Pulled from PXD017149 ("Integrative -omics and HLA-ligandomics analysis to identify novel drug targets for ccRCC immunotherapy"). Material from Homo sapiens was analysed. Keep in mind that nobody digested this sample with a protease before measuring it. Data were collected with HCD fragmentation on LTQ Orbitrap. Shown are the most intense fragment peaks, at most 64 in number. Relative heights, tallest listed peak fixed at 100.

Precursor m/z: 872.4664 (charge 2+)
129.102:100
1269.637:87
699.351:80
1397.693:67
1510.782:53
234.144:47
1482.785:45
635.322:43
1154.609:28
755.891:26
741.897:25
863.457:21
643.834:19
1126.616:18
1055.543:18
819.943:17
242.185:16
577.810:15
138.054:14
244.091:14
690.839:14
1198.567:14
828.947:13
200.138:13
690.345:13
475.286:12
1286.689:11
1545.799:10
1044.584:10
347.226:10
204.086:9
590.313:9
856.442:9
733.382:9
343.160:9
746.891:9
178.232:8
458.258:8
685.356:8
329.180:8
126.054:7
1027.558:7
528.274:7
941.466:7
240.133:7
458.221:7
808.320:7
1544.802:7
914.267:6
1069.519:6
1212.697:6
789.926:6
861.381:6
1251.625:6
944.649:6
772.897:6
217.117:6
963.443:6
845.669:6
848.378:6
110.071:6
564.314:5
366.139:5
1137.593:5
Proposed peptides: {"AKEELERQAVDQIKS": 0.98}
Theoretical neutral mass: 1742.9163 Da; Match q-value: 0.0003; Organism: Homo sapiens; Neutral mass: 1742.918 Da; Order not shown by the fragments: A1-K2, L5-E6, Q8-A9
Ions assigned: 200.138 (b2) | 217.117 (y2-NH3) | 234.144 (y2) | 242.185 (internal IK) | 244.091 (internal DQ) | 329.180 (b3) | 343.160 (internal VDQ) | 347.226 (y3) | 458.221 (b4) | 458.258 (y4-NH3) | 475.286 (y4) | 528.274 (b9^2) | 577.810 (b10^2) | 590.313 (y5) | 635.322 (b11^2) | 690.345 (b12-H2O^2) | 690.839 (b12-NH3^2) | 699.351 (b12^2) | 746.891 (b13-H2O^2) | 755.891 (b13^2) | 772.897 (y13^2) | 819.943 (b14^2) | 856.442 (b7) | 863.457 (precursor-H2O^2) | 1027.558 (y9-NH3) | 1044.584 (y9) | 1055.543 (b9) | 1126.616 (a10) | 1137.593 (b10-NH3) | 1154.609 (b10) | 1251.625 (b11-H2O) | 1269.637 (b11) | 1286.689 (y11) | 1397.693 (b12) | 1482.785 (a13) | 1510.782 (b13)